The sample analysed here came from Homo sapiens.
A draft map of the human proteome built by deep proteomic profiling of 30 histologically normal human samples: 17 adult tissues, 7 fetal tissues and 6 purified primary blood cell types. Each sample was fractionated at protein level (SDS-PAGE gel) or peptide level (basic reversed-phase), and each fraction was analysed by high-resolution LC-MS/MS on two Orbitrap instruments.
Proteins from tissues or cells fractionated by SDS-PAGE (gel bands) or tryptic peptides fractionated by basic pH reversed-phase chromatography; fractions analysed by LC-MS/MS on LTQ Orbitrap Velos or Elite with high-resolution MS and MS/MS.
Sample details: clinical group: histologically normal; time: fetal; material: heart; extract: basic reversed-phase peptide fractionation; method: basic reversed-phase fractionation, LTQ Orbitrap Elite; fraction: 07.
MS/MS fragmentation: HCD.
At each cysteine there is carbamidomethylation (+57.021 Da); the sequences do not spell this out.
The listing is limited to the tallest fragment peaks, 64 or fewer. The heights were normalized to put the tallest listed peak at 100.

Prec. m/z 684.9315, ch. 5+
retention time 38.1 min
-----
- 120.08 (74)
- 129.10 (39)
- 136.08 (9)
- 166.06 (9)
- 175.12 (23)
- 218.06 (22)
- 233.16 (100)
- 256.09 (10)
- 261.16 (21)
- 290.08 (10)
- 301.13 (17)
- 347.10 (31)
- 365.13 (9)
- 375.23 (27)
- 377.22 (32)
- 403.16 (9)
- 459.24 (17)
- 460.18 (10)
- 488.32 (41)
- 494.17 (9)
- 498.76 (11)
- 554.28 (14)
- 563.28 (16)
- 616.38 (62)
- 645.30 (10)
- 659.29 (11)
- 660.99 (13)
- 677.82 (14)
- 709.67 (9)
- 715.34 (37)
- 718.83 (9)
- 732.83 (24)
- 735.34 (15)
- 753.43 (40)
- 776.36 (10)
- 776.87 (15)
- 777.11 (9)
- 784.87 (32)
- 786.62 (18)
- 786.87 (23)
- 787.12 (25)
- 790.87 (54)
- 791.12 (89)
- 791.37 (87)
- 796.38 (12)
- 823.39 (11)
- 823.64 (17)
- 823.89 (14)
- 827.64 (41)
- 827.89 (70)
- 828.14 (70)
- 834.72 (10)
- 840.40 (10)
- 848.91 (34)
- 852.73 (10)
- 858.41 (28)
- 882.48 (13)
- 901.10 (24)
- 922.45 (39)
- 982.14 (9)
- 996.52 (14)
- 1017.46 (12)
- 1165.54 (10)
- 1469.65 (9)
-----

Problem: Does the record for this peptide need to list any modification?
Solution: No modifications to list.

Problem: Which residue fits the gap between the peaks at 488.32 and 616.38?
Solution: That is a gap of 128.06, so it matches glutamine (Q) (residue mass 128.06).

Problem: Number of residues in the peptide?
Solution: Peptide length = 28 residues.

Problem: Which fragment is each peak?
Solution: 175.12 = y(1) +R, 375.23 = y(3) +SL, 488.32 = y(4) +L, 616.38 = y(5) +Q, 753.43 = y(6) +H, 377.22 = y(6)^2, 882.48 = y(7) +E, 996.52 = y(8) +N, 498.76 = y(8)^2, 563.28 = y(9)^2 +E, 677.82 = y(11)^2 +ND, 1469.65 = y(12) +D, 735.34 = y(12)^2, 784.87 = y(13)^2 +V, 848.91 = y(14)^2 +K, 922.45 = y(15)^2 +F, 660.99 = y(16)^3 +H, 715.34 = y(17)^3 +Y, 796.38 = y(19)^3 +KD, 834.72 = y(20)^3 +D, 858.41 = y(21)^3 +A, 901.10 = y(22)^3 +K, 261.16 = b(2) +LF, 554.28 = y(9)-H2O^2, 776.36 = y(13)-NH3^2, 840.40 = y(14)-NH3^2, 1017.46 = b(9)-NH3, 233.16 = a(2), 218.06 = GC internal, 290.08 = CE internal, 301.13 = YH internal, 347.10 = GCE internal, 365.13 = FGC internal, 403.16 = CEL internal, 460.18 = GCEL internal, 494.17 = FGCE internal, 120.08 = immonium F, 136.08 = immonium Y

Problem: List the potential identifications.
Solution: LFGCELKADKDYHFKVDNDENEHQLSLR
Confidence in the match: 0.99

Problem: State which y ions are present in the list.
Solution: y1, y3, y4, y5, y6, y7, y8, y9, y11, y12, y13, y14, y15, y16, y17, y19, y20, y21 and y22.

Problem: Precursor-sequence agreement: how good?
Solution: Error in ppm: +0.2 (calculated m/z 684.9314).

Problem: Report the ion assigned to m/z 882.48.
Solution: Identity of m/z 882.48: y(7) - the last 7 residues (EHQLSLR), charge 1+.